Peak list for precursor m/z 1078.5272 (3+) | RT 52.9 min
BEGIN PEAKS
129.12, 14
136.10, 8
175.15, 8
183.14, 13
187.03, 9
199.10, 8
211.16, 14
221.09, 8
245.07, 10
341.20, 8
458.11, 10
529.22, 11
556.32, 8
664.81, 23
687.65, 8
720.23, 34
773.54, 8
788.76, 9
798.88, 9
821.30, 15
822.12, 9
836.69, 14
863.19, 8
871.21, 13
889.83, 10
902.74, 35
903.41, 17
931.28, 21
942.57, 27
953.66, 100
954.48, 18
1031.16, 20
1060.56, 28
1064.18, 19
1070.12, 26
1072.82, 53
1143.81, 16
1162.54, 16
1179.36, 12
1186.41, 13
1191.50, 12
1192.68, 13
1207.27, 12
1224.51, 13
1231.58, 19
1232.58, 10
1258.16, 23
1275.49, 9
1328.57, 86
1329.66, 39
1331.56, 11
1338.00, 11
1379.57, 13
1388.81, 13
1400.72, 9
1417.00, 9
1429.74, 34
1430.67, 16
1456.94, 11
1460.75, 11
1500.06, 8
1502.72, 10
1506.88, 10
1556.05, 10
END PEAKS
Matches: {"RDTSLFPFEKEGPHYTPPISNYQAPEGR": "90%"}
Error: +0.6 ppm
Cleavages seen: 11 of 27
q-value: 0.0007
Observed mass: 3232.560 Da
Residues whose order the peaks leave open: R1-T3, S4-L5, P7-E11, G12-H14, P18-Q23, P25-G27
Peaks accounted for: a1 129.12; immonium Y 136.10; y1 175.15; b3++ 187.03; y4 458.11; y5 529.22; b5-NH3 556.32; y12++ 664.81; b6 720.23; b14++ 821.30; b15++ 903.41; y17++ 942.57; b16++ 953.66; precursor-H2O+++ 1072.82; y11 1231.58; y11 isotope 1232.58; y12 1328.57; y12 isotope 1329.66; y23++ 1331.56; b24++ 1388.81; y13 1429.74; y13 isotope 1430.67

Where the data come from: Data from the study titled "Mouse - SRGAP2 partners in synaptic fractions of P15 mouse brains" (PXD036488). Sample species: Mus musculus. Recorded for this sample: strain: Swiss; material: brain synaptic membrane fraction; time: postnatal day 15; extract: co-immunoprecipitation, on-bead tryptic digest. The digesting enzyme was trypsin. Instrument = Orbitrap Fusion; fragmentation = HCD. Fragment tolerance: 0.5 m/z.